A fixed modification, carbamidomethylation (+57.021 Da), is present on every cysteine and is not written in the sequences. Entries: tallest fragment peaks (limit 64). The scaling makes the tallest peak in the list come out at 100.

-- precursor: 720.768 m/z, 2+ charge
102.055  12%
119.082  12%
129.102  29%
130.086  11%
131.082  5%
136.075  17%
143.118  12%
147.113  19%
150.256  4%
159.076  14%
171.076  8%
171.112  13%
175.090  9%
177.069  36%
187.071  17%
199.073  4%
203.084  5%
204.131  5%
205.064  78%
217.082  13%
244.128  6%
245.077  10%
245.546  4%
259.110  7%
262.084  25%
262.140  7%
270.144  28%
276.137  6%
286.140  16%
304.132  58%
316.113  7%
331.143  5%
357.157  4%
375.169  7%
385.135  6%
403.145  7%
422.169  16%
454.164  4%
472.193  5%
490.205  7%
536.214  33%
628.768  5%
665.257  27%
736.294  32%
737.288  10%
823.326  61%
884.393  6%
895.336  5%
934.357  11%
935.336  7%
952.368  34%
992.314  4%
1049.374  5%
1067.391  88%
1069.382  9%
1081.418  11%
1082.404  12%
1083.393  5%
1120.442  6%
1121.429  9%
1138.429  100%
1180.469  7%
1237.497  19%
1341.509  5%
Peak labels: 147.113: y1; 262.140: y2; 422.169: y3; 536.214: y4; 665.257: y5; 736.294: y6; 823.326: y7; 952.368: y8; 1067.391: y9; 1138.429: y10; 1237.497: y11; 129.102: y1-H2O; 130.086: y1-NH3; 244.128: y2-H2O; 934.357: y8-H2O; 935.336: y8-NH3; 1049.374: y9-H2O; 131.082: int(SA-CO); 143.118: int(VA-CO); 159.076: int(SA); 171.112: int(VA); 187.071: int(AD); 199.073: int(ES-H2O); 217.082: int(ES); 245.077: int(DE); 286.140: int(VAD); 316.113: int(ADE); 403.145: int(ADES); 102.055: immonium E
Proposed peptide: (+43.01)-CVADESAENCDK (confidence 99%)
Formula: C53H85N17O26S2
Share of listed intensity explained: 59%
Bond coverage: 11 of 11
Protein match: Albumin (ALB, P02768)
Location: 77-88
Precursor neutral mass: 1439.521 Da

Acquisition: Biological source: Homo sapiens. MS/MS fragmentation: HCD.